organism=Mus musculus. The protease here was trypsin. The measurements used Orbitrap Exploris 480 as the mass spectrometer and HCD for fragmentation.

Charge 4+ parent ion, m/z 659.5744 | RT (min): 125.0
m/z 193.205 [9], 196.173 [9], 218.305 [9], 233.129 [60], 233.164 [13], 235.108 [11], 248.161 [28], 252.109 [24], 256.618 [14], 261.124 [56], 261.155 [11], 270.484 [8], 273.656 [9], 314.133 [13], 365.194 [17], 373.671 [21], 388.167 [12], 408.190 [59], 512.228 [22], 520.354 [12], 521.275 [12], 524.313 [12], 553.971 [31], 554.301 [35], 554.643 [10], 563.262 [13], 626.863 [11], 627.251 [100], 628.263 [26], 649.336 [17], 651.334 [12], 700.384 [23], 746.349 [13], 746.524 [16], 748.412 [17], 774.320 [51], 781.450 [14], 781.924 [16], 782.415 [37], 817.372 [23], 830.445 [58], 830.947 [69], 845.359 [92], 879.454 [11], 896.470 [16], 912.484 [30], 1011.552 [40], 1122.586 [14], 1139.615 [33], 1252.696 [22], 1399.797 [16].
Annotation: 233.129 -> internal PY-CO, 248.161 -> y2, 252.109 -> b2, 256.618 -> b4++, 261.124 -> internal PY, 261.155 -> y6+++, 314.133 -> b5++, 365.194 -> b3, 408.190 -> internal PYF, 512.228 -> b4, 521.275 -> internal PYFI, 524.313 -> y4, 553.971 -> y13+++, 554.301 -> y13+++ isotope, 563.262 -> b5-CH4SO, 626.863 -> y10++, 627.251 -> b5, 649.336 -> internal PYFIQ, 700.384 -> y11++, 774.320 -> b6, 781.450 -> y6, 781.924 -> y12++, 817.372 -> a7, 830.445 -> y13++, 830.947 -> y13++ isotope, 845.359 -> b7, 912.484 -> y7, 1011.552 -> y8, 1122.586 -> y9-NH3, 1139.615 -> y9, 1252.696 -> y10
Match: HNIM[+15.9949]DFAMPYFIQVMKEYLTK [0.99]
Chemical formula: C122H183N27O32S3 | Error: +0.0 ppm | Backbone bonds with an ion: 16 of 20 | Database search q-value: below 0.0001 | Precursor neutral mass: 2634.268 Da